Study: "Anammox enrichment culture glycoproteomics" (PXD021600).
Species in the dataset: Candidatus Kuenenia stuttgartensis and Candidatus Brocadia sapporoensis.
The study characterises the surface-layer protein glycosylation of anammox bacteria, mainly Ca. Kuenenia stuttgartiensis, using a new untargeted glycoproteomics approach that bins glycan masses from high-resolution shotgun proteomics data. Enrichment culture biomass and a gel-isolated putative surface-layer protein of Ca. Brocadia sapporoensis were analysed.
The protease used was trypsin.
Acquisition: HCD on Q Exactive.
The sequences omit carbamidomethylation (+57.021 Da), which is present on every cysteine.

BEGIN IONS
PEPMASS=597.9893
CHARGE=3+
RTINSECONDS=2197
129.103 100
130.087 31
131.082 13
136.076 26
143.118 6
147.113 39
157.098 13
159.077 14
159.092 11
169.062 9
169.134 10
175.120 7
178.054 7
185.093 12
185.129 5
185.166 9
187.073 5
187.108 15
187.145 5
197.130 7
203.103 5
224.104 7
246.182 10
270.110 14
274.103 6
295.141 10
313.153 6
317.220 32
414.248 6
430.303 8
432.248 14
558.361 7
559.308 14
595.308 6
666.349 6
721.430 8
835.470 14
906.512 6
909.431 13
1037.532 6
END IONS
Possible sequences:
#1 KTTLDPVKNEAYN[Deamidated]GLK (confident, 99%)
PTMs: deamidation on N13
Elemental formula: C79H130N20O27
Mass error: +2.6 ppm
Cleavages seen: 8 of 15
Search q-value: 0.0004
Protein: Peptidyl-prolyl cis-trans isomerase (ppiB, Q1PYD2)
Organism: Kuenenia stuttgartiensis
Assigned peaks: y1 at 147.113, y3 at 317.220, y4 at 432.248, y5 at 595.308, y6 at 666.349, y8 at 909.431, y9 at 1037.532, b5 at 559.308, y1-H2O at 129.103, y1-NH3 at 130.087, b3-H2O 2+ at 157.098, immonium Y at 136.076